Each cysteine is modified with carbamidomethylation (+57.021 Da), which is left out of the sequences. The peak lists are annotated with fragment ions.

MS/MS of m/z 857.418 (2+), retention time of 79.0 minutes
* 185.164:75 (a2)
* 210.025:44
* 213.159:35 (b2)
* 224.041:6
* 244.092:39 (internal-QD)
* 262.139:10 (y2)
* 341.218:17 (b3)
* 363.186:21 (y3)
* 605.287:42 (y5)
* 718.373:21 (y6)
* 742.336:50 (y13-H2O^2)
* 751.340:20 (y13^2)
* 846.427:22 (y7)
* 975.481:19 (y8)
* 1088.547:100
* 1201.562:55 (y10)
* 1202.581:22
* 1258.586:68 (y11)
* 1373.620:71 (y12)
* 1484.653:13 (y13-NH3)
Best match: LVQDGPEEQLNQTDK - 99%
Calculated mass: 1712.8217 Da; Matched intensity: 77%; Bonds covered: 10 of 14; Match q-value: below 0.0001; From protein: Malonyl CoA-acyl carrier protein transacylase (fabD, Q88LL7); Location: 48-62; Species: Pseudomonas putida; Order not fixed by the main ion series: L1-V2, P6-E7, N11-Q12, D14-K15

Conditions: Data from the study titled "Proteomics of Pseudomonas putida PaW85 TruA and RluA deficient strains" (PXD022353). The sample originates from Pseudomonas putida KT2440. Sample conditions: strain: PaW85 (KT2440 isogenic); material: whole cells; genotype: wild type; medium: M9 glucose + casamino acids; time: mid-log phase. enzyme=trypsin. Tandem mass spectra were obtained on LTQ Orbitrap XL.